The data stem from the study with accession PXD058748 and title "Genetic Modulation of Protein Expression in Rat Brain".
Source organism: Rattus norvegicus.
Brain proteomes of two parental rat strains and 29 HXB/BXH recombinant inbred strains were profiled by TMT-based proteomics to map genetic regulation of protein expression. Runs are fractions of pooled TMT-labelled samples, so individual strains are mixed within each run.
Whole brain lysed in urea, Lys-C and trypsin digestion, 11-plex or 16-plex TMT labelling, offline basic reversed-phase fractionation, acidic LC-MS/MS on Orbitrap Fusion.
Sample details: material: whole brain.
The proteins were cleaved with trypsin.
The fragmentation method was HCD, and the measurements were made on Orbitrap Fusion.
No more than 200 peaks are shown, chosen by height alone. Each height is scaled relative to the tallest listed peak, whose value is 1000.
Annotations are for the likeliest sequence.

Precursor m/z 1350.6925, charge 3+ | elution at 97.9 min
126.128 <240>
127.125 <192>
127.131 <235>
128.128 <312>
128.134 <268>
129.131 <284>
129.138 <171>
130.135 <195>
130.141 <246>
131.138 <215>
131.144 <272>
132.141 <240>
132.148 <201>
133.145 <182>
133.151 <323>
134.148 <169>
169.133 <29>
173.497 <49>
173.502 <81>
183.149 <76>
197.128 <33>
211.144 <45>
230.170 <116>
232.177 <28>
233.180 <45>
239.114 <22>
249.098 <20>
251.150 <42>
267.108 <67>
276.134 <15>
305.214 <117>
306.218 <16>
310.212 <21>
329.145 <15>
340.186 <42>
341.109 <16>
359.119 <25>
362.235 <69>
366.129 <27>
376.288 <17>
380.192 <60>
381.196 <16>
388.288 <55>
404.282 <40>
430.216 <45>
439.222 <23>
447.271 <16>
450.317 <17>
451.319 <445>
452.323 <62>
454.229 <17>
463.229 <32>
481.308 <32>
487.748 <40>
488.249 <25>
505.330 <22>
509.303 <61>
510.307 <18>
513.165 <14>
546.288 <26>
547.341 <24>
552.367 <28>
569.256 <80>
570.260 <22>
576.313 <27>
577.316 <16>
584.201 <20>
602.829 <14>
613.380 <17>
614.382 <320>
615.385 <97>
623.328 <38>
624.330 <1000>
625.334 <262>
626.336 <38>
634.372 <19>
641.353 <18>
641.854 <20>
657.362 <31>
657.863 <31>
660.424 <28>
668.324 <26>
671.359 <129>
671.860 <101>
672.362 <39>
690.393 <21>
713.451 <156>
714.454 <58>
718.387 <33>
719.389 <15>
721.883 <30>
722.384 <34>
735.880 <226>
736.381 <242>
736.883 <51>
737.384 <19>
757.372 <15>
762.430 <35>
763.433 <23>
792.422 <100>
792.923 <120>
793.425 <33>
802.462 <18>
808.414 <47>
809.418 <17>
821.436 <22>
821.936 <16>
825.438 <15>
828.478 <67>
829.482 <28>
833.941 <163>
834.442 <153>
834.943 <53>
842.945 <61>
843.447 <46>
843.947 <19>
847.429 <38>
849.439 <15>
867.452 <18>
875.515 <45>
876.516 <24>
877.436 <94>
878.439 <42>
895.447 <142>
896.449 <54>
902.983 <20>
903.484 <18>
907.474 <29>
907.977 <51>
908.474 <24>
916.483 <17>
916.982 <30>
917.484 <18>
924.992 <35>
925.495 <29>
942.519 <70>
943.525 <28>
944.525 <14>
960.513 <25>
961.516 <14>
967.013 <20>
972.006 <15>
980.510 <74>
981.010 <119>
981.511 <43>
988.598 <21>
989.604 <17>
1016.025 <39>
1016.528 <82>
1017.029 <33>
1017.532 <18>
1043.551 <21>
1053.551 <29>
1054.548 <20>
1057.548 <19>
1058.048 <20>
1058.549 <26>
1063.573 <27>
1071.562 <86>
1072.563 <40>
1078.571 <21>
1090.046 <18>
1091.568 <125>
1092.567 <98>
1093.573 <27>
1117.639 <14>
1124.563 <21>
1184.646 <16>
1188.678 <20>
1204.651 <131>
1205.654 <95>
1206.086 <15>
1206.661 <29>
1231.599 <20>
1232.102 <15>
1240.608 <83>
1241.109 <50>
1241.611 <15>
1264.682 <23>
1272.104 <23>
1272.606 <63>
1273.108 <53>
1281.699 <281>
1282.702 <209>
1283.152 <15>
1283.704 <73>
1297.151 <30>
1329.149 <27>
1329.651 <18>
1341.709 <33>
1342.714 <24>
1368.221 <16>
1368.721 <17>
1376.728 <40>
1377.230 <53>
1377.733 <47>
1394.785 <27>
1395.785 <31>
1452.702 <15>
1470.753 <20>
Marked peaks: 126.128 = reporter ion, 127.125 = reporter ion, 127.131 = reporter ion, 128.128 = reporter ion, 128.134 = reporter ion, 129.131 = reporter ion, 129.138 = reporter ion, 130.135 = reporter ion, 130.141 = reporter ion, 131.138 = reporter ion, 131.144 = reporter ion, 132.141 = reporter ion, 132.148 = reporter ion, 133.145 = reporter ion, 133.151 = reporter ion, 134.148 = reporter ion, 169.133 = internal PV-CO, 183.149 = internal LP-CO, 197.128 = internal PV, 211.144 = internal LP, 239.114 = internal HE-CO, 249.098 = internal HE-H2O, 251.150 = internal LH, 267.108 = internal HE, 276.134 = internal FQ, 305.214 = whole tag, 306.218 = whole tag M+1, 310.212 = internal PVL, 329.145 = internal NDV, 340.186 = internal PIE, 341.109 = internal END-H2O, 359.119 = internal END, 362.235 = b1, 366.129 = internal SYD, 380.192 = internal LHE, 381.196 = internal LHE M+1, 447.271 = internal PVLH, 451.319 = y1, 452.323 = y1 M+1, 454.229 = internal PIEN, 481.308 = a2, 509.303 = b2, 510.307 = b2 M+1, 513.165 = internal M[Oxidation]SYD, 569.256 = internal PIEND, 570.260 = internal PIEND M+1, 576.313 = internal PVLHE, 577.316 = internal PVLHE M+1, 614.382 = y2, 615.385 = y2 M+1, 624.330 = b3, 625.334 = b3 M+1, 626.336 = b3 M+2, 641.353 = y8 2+, 641.854 = y8 2+ M+1, 668.324 = internal PIENDV, 671.359 = b10 2+, 671.860 = b10 2+ M+1, 672.362 = b10 2+ M+2, 713.451 = y3, 714.454 = y3 M+1, 735.880 = b11 2+, 736.381 = b11 2+ M+1, 736.883 = b11 2+ M+2, 737.384 = b11 2+ M+3, 792.422 = b12 2+, 792.923 = b12 2+ M+1, 793.425 = b12 2+ M+2, 808.414 = b5, 809.418 = b5 M+1, 828.478 = y4, 829.482 = y4 M+1, 833.941 = b13-H2O 2+, 834.442 = b13-H2O 2+ M+1, 834.943 = b13-H2O 2+ M+2, 842.945 = b13 2+, 843.447 = b13 2+ M+1, 843.947 = b13 2+ M+2, 867.452 = a6, 877.436 = b6-H2O, 878.439 = b6-H2O M+1, 895.447 = b6, 896.449 = b6 M+1, 907.474 = b14-H2O 2+, 907.977 = b14-H2O 2+ M+1, 908.474 = b14-H2O 2+ M+2, 916.483 = b14 2+, 916.982 = b14 2+ M+1, 917.484 = b14 2+ M+2, 942.519 = y5, 943.525 = y5 M+1, 944.525 = y5 M+2, 980.510 = b15 2+, 981.010 = b15 2+ M+1, 981.511 = b15 2+ M+2, 1016.025 = b16 2+, 1016.528 = b16 2+ M+1, 1017.029 = b16 2+ M+2, 1017.532 = b16 2+ M+3, 1053.551 = y6-H2O, 1054.548 = y6-H2O M+1, 1063.573 = a8, 1071.562 = y6, 1072.563 = y6 M+1, 1091.568 = b8, 1092.567 = b8 M+1, 1093.573 = b8 M+2, 1184.646 = y7, 1204.651 = b9, 1205.654 = b9 M+1, 1206.086 = b19-NH3 2+, 1206.661 = b9 M+2, 1264.682 = y8-NH3, 1272.104 = b20 2+, 1272.606 = b20 2+ M+1, 1273.108 = b20 2+ M+2, 1281.699 = y8, 1282.702 = y8 M+1, 1283.704 = y8 M+2, 1341.709 = b10, 1342.714 = b10 M+1, 1394.785 = y9, 1395.785 = y9 M+1, 1470.753 = b11
Suggested sequence: [TMTpro]-GFDPSSPVLHELTFQAM[Oxidation]SYDLLPIENDVYK[TMTpro], 0.99
Molecular formula: C173[13C]14H283N37[15N]4O56S
Calculated mass: 4049.0629 Da
Mass error: -1.8 ppm
Explained intensity: 84%
Bonds covered: 24 of 29
From protein: Syntaxin-binding protein 1 (Stxbp1, P61765)
Residues: 236-265
Measured neutral mass: 4049.056 Da
Order not shown by the fragments: P4-S5, P7-V8, M17-D20